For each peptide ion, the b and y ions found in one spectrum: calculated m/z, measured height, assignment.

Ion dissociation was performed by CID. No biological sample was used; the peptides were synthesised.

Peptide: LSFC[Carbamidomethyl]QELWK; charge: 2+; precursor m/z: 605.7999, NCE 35
201.123  40 b2; 288.163  10 y4(2+); 333.192  170 y2; 432.208  30 y6(2+); 446.276  80 y3
505.742  999 y7(2+); 508.222  30 b4; 549.258  130 y8(2+); 575.319  100 y4; 636.281  20 b5
703.377  200 y5; 765.324  40 b6; 863.408  300 y6; 878.408  80 b7; 1010.476  320 y7
1064.487  90 b8; 1097.508  110 y8

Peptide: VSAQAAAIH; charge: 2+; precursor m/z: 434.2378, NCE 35
156.077  275 y1; 187.108  275 b2; 241.640  50 y5(2+); 258.145  50 b3; 269.161  100 y2
305.669  75 y6(2+); 340.198  325 y3; 341.188  699 y7(2+); 384.704  100 y8(2+); 386.203  275 b4
411.235  649 y4; 457.241  200 b5; 482.272  999 y5; 528.278  400 b6; 599.315  100 b7
610.331  400 y6; 681.368  799 y7; 712.399  150 b8; 768.400  275 y8

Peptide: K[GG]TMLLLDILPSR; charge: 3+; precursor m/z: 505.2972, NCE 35
172.600  20 b2(2+); 175.119  40 y1; 180.106  10 y3(2+); 236.648  20 y4(2+); 262.151  140 y2
293.190  40 y5(2+); 344.193  20 b2; 350.703  70 y6(2+); 351.204  60 b5(2+); 359.204  839 y3
407.746  270 b6(2+); 463.787  90 y8(2+); 465.260  210 b7(2+); 472.288  410 y4; 475.233  110 b3
520.329  20 y9(2+); 521.802  290 b8(2+); 578.344  999 b9(2+); 585.372  120 y5; 585.849  60 y10(2+)
588.317  40 b4; 626.870  130 b10(2+); 636.373  679 y11(2+); 700.399  220 y6; 701.401  200 b5
813.483  20 y7; 814.486  70 b6; 929.512  90 b7; 1042.597  70 b8

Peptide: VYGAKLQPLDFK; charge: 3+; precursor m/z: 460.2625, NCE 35
263.139  130 b2; 294.181  150 y2; 380.721  20 b7(2+); 530.313  20 y9(2+); 543.303  90 b10(2+)
558.824  999 y10(2+); 619.345  40 y5; 640.356  200 y11(2+); 760.435  20 b7

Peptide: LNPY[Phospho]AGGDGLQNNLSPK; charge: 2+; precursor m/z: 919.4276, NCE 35
331.198  20 y3; 639.254  30 b5; 672.367  30 y6; 696.275  10 b6; 757.338  10 y14(2+)
800.426  30 y7; 805.864  999 y15(2+); 862.886  20 y16(2+); 868.324  30 b8; 970.532  70 y9
1038.429  10 b10; 1085.559  10 y10; 1142.580  20 y11; 1166.488  20 b11; 1199.601  80 y12
1270.639  50 y13; 1280.531  10 b12; 1507.658  30 b14; 1594.690  20 b15; 1610.721  20 y15

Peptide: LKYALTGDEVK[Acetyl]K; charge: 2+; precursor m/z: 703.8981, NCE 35
242.186  190 b2; 317.218  170 y2; 345.713  30 b6(2+); 359.193  20 y6(2+); 374.224  40 b7(2+)
405.250  200 b3; 409.716  20 y7(2+); 416.287  150 y3; 466.258  20 y8(2+); 476.287  230 b4
496.258  30 b9(2+); 545.329  250 y4; 583.309  120 y10(2+); 589.371  509 b5; 630.845  140 b11(2+)
647.356  280 y11(2+); 660.356  250 y5; 690.419  310 b6; 717.378  539 y6; 747.440  70 b7
818.425  929 y7; 862.467  190 b8; 931.509  450 y8; 991.509  140 b9; 1002.547  420 y9
1090.578  240 b10; 1165.610  999 y10; 1260.683  280 b11

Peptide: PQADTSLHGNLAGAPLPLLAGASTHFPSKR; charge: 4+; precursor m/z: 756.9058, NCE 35
226.119  40 b2; 297.156  20 b3; 386.217  20 y6(2+); 390.246  10 y3; 412.183  60 b4
424.567  10 y12(3+); 425.706  60 b8(2+); 436.741  10 y7(2+); 454.217  50 b9(2+); 480.257  20 y8(2+)
487.299  90 y4; 494.612  40 y14(3+); 511.239  150 b10(2+); 513.230  20 b5; 515.775  30 y9(2+)
532.307  20 y15(3+); 544.286  40 y10(2+); 564.658  10 y16(3+); 567.781  170 b11(2+); 579.804  40 y11(2+)
588.337  40 y17(3+); 600.262  20 b6; 603.299  110 b12(2+); 607.344  30 y18(3+); 631.023  10 y19(3+)
631.810  70 b13(2+); 634.367  100 y5; 636.346  40 y12(2+); 667.328  130 b14(2+); 668.718  70 y20(3+)
692.888  100 y13(2+); 706.732  40 y21(3+); 713.346  70 b7; 715.855  60 b15(2+); 725.739  100 y22(3+)
741.415  280 y14(2+); 771.426  70 y6; 772.397  90 b16(2+); 797.957  70 y15(2+); 809.120  30 y24(3+)
820.923  30 b17(2+); 838.131  50 y25(3+); 846.483  669 y16(2+); 850.405  50 b8; 871.814  130 y26(3+)
872.474  110 y7; 877.465  50 b18(2+); 879.126  70 b27(3+); 882.002  110 y17(2+); 907.427  50 b9
908.136  40 b28(3+); 910.513  839 y18(2+); 934.007  999 b19(2+); 946.031  500 y19(2+); 950.835  70 b29(3+)
959.506  60 y8; 969.526  40 b20(2+); 976.521  140 y29(3+); 998.037  40 b21(2+); 1002.573  130 y20(2+)
1021.470  70 b10; 1030.543  50 y9; 1033.555  30 b22(2+); 1059.595  30 y21(2+); 1087.564  130 y10
1127.595  10 b24(2+); 1134.554  10 b11; 1156.635  10 y23(2+); 1158.601  40 y11; 1205.591  20 b12
1333.650  30 b14; 1481.822  10 y14

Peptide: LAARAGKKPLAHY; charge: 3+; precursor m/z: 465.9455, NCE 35
182.081  60 y1; 185.128  60 b2; 256.166  20 b3; 300.661  250 y5(2+); 319.140  60 y2
334.714  40 b7(2+); 364.708  130 y6(2+); 390.177  180 y3; 398.761  509 b8(2+); 412.267  519 b4
428.756  80 y7(2+); 447.288  410 b9(2+); 457.266  999 y8(2+); 483.304  40 b5; 503.261  70 y4
503.830  60 b10(2+); 539.348  140 b11(2+); 540.325  30 b6; 600.314  589 y5; 606.354  140 y11(2+)
607.878  360 b12(2+); 641.873  130 y12(2+); 668.420  340 b7; 728.409  70 y6; 796.515  90 b8